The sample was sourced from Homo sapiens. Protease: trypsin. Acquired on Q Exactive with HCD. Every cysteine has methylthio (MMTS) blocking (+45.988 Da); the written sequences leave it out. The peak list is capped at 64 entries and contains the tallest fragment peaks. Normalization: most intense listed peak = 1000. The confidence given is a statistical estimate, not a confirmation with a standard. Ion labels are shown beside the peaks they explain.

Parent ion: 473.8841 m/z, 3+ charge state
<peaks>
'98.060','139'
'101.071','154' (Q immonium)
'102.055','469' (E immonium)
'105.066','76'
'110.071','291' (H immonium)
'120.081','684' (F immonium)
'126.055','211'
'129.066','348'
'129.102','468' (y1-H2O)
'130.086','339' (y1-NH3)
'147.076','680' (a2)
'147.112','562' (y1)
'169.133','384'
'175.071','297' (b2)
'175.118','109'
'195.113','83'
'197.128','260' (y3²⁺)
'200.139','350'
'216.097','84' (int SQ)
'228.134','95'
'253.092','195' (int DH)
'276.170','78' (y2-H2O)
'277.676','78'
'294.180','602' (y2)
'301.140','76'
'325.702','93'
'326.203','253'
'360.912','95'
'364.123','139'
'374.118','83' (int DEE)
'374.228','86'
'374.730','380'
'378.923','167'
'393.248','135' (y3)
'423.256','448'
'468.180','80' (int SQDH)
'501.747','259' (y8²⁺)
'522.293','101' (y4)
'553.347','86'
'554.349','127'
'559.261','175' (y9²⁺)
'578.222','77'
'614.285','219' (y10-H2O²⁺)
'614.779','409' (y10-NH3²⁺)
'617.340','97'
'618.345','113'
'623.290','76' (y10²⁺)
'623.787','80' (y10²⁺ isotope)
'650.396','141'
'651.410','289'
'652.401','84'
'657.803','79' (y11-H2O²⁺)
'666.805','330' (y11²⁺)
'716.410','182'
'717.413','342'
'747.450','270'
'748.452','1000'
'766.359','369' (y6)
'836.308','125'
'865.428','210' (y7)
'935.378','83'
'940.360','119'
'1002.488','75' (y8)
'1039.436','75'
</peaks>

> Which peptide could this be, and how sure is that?
SSQDHVDEEVFK (0.99)

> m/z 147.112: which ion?
The signal at m/z 147.112 is annotated y1: the last residue (K), charge 1+.

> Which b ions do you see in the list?
b2.